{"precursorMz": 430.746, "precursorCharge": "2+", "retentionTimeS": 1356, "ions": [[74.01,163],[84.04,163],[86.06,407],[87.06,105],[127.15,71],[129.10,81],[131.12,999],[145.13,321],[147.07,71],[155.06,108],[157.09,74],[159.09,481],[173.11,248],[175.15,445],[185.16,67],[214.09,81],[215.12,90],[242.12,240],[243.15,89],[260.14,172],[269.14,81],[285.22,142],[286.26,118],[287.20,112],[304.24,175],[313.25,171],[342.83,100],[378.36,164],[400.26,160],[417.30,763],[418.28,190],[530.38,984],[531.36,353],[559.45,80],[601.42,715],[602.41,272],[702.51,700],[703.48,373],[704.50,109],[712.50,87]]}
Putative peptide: SATAILER, 0.98
Modified residues: none
Calculated monoisotopic mass: 859.4763 Da
Cleavages seen: 6 of 7
From protein: Uncharacterized protein (TGME49_225690, S8G5U5)
Residues: 1148-1155
Taxon: Toxoplasma gondii
Measured neutral mass: 859.477 Da
Fragment annotation: 86.06 -> imm(L/I), 131.12 -> a2+, 157.09 -> y1-H2O+, 159.09 -> b2+, 175.15 -> y1+, 242.12 -> b3-H2O+, 260.14 -> b3+, 304.24 -> y2+, 313.25 -> b4-H2O+, 400.26 -> y3-NH3+, 417.30 -> y3+, 418.28 -> y3+ 13C, 530.38 -> y4+, 531.36 -> y4+ 13C, 601.42 -> y5+, 602.41 -> y5+ 13C, 702.51 -> y6+, 703.48 -> y6+ 13C

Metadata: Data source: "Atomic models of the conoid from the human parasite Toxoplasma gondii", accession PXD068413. Source organism: Toxoplasma gondii. The enzyme used for digestion was trypsin. Tandem mass spectra were obtained on Orbitrap Eclipse. Fragment tolerance: 0.5 m/z.